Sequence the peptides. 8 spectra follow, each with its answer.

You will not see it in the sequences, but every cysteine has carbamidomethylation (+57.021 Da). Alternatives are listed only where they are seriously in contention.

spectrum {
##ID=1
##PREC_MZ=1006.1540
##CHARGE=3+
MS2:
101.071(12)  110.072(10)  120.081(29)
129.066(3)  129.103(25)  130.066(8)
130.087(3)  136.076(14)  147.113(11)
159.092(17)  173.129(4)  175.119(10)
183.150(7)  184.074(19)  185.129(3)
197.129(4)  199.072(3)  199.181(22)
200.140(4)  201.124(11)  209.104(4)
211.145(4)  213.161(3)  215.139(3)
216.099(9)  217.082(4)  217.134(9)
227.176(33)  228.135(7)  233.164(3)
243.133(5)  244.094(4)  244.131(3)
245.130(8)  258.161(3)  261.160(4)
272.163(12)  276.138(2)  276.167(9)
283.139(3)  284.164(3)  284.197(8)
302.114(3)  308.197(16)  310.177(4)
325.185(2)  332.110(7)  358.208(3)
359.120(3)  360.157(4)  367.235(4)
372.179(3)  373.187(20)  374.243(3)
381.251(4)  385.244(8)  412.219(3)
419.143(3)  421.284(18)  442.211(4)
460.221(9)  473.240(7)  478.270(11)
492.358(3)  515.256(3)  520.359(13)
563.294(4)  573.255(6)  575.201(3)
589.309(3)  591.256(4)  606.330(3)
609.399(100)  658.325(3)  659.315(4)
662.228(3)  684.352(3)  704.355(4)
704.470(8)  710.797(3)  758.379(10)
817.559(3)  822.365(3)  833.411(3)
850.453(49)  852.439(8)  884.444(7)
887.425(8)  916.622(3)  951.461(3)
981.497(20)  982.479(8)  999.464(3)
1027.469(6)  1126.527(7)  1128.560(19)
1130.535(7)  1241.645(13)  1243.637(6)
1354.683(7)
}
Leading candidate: GTAKDWVESDTDDQLLLFMPFQSMLK via the M+1 peak
ID confidence: 95%
Competing matches: none
Formula: C135H207N31O43S2
Marked peaks: 147.113 y1, 478.270 y4, 606.330 y5, 850.453 y7, 981.497 y8, 1128.560 y9, 1241.645 y10, 358.208 b4, 473.240 b5, 659.315 b6, 758.379 b7, 887.425 b8, 710.797 b13²⁺, 129.103 y1-H2O, 130.087 y1-NH3, 589.309 y5-NH3, 822.365 b15-H2O²⁺, 332.110 int ESD, 359.120 int DDQ, 373.187 int PFQ, 374.243 int LLF, 419.143 int SDTD, 460.221 int PFQS, 591.256 int PFQSM, 101.071 imm(Q), 120.081 imm(F), 159.092 imm(W)

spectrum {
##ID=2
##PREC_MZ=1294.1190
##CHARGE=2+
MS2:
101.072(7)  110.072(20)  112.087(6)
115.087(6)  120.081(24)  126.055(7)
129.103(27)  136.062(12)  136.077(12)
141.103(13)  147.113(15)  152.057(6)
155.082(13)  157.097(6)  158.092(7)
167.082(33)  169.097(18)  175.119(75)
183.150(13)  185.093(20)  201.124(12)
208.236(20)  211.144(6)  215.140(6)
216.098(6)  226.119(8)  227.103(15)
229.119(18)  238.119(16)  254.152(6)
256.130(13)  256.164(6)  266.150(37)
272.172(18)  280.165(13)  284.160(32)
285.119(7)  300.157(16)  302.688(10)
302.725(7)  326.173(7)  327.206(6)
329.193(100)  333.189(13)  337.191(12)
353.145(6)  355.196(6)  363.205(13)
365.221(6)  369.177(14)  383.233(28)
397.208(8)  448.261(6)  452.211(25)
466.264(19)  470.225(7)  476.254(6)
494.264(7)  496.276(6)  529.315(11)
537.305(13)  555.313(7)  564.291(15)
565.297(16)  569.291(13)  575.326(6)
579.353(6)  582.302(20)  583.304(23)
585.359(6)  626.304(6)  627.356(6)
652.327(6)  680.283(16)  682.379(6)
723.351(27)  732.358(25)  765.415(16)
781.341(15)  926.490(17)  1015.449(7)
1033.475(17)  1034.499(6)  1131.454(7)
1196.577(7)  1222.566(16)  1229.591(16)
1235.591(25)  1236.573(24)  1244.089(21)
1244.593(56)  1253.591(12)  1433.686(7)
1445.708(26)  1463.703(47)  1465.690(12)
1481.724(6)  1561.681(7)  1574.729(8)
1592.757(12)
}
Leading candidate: IDAPSVVTIEPPHVSGSGYPSS(ph)PGR via the M+1 peak
ID confidence: 85%
Competing matches: none
Formula: C110H173N30O40P
Marked peaks: 175.119 y1, 329.193 y3, 680.283 y6, 1131.454 y11, 1561.681 y15, 781.341 y15²⁺, 229.119 b2, 300.157 b3, 397.208 b4, 583.304 b6, 682.379 b7, 158.092 y1-NH3, 582.302 y6-H3PO4, 1033.475 y11-H3PO4, 1463.703 y15-H3PO4, 732.358 y15-H3PO4²⁺, 1592.757 y16-H3PO4, 565.297 b6-H2O, 765.415 b8-H2O, 201.124 a2, 555.313 a6, 238.119 int APS-H2O, 256.130 int APS, 266.150 int PSV-H2O, 284.160 int PSV, 355.196 int APSV, 110.072 imm(H), 112.087 imm(R-NH3), 136.077 imm(Y)

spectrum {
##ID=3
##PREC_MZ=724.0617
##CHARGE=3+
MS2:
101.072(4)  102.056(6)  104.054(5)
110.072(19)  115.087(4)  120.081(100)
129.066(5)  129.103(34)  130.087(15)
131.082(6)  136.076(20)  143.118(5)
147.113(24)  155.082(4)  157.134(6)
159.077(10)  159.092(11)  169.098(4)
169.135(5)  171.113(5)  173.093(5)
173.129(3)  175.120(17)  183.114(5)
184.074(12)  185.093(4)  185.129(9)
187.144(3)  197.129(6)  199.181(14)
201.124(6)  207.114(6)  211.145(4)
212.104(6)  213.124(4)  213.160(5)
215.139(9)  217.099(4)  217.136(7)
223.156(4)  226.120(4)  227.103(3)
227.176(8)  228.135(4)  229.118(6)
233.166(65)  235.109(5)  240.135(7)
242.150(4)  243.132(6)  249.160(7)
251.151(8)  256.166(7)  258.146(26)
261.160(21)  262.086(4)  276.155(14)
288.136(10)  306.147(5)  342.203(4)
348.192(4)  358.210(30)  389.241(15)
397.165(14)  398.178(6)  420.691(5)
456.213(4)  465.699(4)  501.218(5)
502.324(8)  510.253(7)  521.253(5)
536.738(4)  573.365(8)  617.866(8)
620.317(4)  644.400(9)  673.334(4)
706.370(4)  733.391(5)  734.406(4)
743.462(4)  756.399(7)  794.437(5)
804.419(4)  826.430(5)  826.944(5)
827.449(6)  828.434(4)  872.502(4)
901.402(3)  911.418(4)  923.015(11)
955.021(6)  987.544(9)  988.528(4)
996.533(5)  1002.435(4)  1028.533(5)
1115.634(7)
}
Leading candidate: IFSAVM(ox)NFKKDEVAALLEK via the M+1 peak
ID confidence: 99%
Competing matches: none
Formula: C99H161N23O29S
Marked peaks: 147.113 y1, 276.155 y2, 389.241 y3, 502.324 y4, 573.365 y5, 644.400 y6, 743.462 y7, 872.502 y8, 987.544 y9, 1115.634 y10, 826.430 y14²⁺, 955.021 y17²⁺, 1028.533 y18²⁺, 261.160 b2, 348.192 b3, 129.103 y1-H2O, 130.087 y1-NH3, 258.146 y2-H2O, 794.437 y14-CH4SO²⁺, 923.015 y17-CH4SO²⁺, 233.166 a2, 242.150 int VAA, 256.166 int AAL, 288.136 int FSA-H2O, 306.147 int FSA, 102.056 imm(E), 104.054 imm(M), 120.081 imm(F)

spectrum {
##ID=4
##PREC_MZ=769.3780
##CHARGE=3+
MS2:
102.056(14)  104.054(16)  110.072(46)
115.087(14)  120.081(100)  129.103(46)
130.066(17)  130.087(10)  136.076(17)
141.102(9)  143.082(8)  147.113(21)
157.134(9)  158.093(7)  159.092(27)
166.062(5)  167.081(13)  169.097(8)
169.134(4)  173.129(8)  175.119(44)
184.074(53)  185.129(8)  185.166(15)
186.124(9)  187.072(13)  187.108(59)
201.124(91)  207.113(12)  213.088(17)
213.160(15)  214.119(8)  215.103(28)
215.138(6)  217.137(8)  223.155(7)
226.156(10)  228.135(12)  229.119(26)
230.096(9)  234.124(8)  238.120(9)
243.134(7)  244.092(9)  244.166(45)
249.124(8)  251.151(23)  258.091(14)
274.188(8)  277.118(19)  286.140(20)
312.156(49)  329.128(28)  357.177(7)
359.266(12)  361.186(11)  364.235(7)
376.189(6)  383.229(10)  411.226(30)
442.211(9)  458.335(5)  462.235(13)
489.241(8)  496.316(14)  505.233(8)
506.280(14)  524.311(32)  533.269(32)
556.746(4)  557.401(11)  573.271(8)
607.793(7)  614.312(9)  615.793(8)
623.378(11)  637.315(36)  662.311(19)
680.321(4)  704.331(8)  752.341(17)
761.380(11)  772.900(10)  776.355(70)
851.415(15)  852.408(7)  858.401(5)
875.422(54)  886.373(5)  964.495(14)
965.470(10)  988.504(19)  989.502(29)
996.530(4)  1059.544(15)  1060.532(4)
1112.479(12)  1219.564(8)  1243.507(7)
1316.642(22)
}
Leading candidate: DIFEEGKGLPCALVNEATGER via the M+1 peak
ID confidence: 99%
Competing matches: none
Formula: C98H157N27O35S
Marked peaks: 175.119 y1, 361.186 y3, 462.235 y4, 533.269 y5, 662.311 y6, 776.355 y7, 875.422 y8, 988.504 y9, 1059.544 y10, 1219.564 y11, 1316.642 y12, 965.470 y18²⁺, 229.119 b2, 376.189 b3, 505.233 b4, 989.502 b9, 158.093 y1-NH3, 858.401 b8-H2O, 201.124 a2, 329.128 int PCA, 442.211 int LPCA, 102.056 imm(E), 120.081 imm(F)

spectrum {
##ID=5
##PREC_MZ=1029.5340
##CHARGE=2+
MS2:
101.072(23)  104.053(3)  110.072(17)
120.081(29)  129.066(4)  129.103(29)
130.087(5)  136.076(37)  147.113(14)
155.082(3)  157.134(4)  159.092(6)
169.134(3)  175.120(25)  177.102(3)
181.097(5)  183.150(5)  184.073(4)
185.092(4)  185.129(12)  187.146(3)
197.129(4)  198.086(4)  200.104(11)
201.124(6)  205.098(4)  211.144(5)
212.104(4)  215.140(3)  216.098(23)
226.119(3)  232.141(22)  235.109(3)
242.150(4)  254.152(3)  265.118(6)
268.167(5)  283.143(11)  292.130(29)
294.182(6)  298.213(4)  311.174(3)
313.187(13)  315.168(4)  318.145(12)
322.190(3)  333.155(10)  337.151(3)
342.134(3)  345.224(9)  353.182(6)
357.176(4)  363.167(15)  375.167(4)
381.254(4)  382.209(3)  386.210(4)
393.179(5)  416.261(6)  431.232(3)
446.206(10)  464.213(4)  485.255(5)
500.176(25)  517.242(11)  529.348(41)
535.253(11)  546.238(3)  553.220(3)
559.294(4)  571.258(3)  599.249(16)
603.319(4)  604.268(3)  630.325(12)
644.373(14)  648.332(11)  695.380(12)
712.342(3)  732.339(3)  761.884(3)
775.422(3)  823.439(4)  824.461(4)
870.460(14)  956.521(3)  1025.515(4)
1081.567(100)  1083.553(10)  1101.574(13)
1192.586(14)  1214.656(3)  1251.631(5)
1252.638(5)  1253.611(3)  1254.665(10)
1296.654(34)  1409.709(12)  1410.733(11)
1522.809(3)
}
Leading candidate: ATYQALLSQPNPEDLAIGR via the M+1 peak
ID confidence: 99%
Competing matches: none
Formula: C90H145N25O30
Marked peaks: 175.120 y1, 232.141 y2, 345.224 y3, 416.261 y4, 529.348 y5, 644.373 y6, 870.460 y8, 1081.567 y10, 1296.654 y12, 1522.809 y14, 464.213 b4, 535.253 b5, 648.332 b6, 1192.586 y11-NH3, 155.082 b2-H2O, 318.145 b3-H2O, 446.206 b4-H2O, 517.242 b5-H2O, 630.325 b6-H2O, 157.134 int AL-CO, 185.129 int AL, 198.086 int SQ-H2O, 200.104 int QA, 201.124 int LS, 212.104 int PN, 216.098 int SQ, 226.119 int QP, 242.150 int AIG, 265.118 int TY, 292.130 int YQ, 298.213 int ALL, 313.187 int QAL, 363.167 int YQA, 375.167 int TYQ-H2O, 393.179 int TYQ, 101.072 imm(Q), 136.076 imm(Y)

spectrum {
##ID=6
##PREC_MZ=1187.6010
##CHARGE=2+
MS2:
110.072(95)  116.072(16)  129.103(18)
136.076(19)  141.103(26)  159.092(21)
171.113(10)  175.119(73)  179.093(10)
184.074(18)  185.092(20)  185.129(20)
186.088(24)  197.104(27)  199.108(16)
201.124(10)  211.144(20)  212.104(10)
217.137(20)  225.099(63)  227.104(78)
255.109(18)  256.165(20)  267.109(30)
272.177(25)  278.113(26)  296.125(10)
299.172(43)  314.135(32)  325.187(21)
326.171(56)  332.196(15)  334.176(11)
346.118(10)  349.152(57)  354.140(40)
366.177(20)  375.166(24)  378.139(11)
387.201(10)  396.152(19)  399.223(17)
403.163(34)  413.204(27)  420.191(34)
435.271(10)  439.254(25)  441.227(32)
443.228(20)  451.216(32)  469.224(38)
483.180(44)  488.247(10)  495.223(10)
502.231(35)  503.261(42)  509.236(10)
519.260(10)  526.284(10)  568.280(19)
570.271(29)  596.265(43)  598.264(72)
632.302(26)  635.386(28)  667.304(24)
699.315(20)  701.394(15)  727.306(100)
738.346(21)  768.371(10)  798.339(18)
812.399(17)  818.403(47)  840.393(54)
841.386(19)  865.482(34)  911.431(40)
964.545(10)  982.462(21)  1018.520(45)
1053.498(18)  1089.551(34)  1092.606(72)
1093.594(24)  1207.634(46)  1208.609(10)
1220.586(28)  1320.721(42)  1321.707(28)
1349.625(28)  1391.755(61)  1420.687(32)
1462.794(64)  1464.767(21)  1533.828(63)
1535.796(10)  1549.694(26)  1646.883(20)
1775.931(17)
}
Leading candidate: MISHEELAAALDQVTETVIFR via the M+1 peak
ID confidence: 99%
Competing matches: none
Formula: C104H169N27O34S
Marked peaks: 175.119 y1, 435.271 y3, 635.386 y5, 865.482 y7, 964.545 y8, 1092.606 y9, 1207.634 y10, 1320.721 y11, 1391.755 y12, 1462.794 y13, 1533.828 y14, 1775.931 y16, 469.224 b4, 598.264 b5, 727.306 b6, 840.393 b7, 911.431 b8, 982.462 b9, 1053.498 b10, 451.216 b4-H2O, 632.302 b12-H2O²⁺, 217.137 a2, 441.227 a4, 570.271 a5, 699.315 a6, 812.399 a7, 256.165 int LAA, 354.140 int SHE, 378.139 int HEE-H2O, 396.152 int HEE, 483.180 int SHEE, 509.236 int HEEL, 110.072 imm(H)

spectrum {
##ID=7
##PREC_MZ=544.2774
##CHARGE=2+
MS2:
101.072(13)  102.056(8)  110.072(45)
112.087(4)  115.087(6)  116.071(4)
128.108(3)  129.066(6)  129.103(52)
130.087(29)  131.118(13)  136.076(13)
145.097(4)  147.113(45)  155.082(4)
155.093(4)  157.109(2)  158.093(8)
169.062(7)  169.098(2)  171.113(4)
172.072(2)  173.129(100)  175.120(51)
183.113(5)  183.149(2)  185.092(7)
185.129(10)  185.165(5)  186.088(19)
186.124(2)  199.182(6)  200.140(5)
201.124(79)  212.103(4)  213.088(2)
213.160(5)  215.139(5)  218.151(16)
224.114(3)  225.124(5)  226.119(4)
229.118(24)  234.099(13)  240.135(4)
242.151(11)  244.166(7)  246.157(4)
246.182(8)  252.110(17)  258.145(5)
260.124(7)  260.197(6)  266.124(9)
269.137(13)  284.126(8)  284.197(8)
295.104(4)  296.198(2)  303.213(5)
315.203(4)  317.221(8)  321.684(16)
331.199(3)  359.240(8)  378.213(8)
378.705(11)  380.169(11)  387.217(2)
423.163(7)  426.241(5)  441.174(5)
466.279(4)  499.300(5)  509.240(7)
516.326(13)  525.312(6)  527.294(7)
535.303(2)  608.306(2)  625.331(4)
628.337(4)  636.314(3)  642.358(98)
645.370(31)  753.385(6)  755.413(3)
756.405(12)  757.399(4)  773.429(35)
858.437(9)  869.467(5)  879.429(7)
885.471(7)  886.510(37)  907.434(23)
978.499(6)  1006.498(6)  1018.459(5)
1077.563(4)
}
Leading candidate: VETDPGELAR via the M+1 peak
ID confidence: 99%
Competing matches: none
Formula: C45H75N13O18
Marked peaks: 175.120 y1, 246.157 y2, 359.240 y3, 642.358 y6, 321.684 y6²⁺, 757.399 y7, 858.437 y8, 229.118 b2, 157.109 y1-H2O, 158.093 y1-NH3, 527.294 y5-H2O, 625.331 y6-NH3, 201.124 a2, 284.126 int PGE, 102.056 imm(E), 112.087 imm(R-NH3)

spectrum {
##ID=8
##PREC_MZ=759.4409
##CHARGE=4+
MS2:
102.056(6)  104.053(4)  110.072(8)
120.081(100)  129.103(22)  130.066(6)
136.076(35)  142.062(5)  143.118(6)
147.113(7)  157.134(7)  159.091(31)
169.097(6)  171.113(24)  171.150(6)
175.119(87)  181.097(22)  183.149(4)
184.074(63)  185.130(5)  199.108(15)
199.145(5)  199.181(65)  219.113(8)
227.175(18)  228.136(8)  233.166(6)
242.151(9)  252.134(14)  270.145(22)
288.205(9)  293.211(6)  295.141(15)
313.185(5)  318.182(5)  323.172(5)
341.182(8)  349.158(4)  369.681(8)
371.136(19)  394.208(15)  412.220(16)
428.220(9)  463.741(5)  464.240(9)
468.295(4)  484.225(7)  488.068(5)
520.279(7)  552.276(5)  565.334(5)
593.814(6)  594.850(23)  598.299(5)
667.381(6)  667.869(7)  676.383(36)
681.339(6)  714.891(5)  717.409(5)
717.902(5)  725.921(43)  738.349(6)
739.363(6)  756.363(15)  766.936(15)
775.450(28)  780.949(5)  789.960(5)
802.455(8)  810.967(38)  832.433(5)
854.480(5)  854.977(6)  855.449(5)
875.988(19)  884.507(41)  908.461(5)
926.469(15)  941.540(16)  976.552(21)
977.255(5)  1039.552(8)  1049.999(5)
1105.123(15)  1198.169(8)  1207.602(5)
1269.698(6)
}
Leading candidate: ILPTAAAWTGVALFAVVYYASGIPRLRR via the M+2 peak
ID confidence: 90%
Competing matches: none
Formula: C144H226N38O34
Marked peaks: 175.119 y1, 594.850 y10²⁺, 676.383 y11²⁺, 725.921 y12²⁺, 775.450 y13²⁺, 810.967 y14²⁺, 884.507 y15²⁺, 976.552 y17²⁺, 1105.123 y20²⁺, 1198.169 y21²⁺, 227.175 b2, 667.381 y11-H2O²⁺, 667.869 y11-NH3²⁺, 717.409 y12-NH3²⁺, 766.936 y13-NH3²⁺, 802.455 y14-NH3²⁺, 875.988 y15-NH3²⁺, 199.181 a2, 143.118 int VA-CO, 157.134 int AL-CO, 171.113 int VA, 171.150 int VV-CO, 181.097 int PT-H2O, 185.130 int AL, 199.108 int PT, 199.145 int VV, 219.113 int FA, 228.136 int GVA, 252.134 int PTA-H2O, 270.145 int PTA, 318.182 int FAV, 341.182 int PTAA, 412.220 int PTAAA, 598.299 int PTAAAW, 120.081 imm(F), 136.076 imm(Y), 159.091 imm(W)

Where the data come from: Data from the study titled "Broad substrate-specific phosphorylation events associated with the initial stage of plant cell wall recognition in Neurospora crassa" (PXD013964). Biological source: Neurospora crassa. Proteins were cut into peptides with trypsin. Note that the instrument was Q Exactive.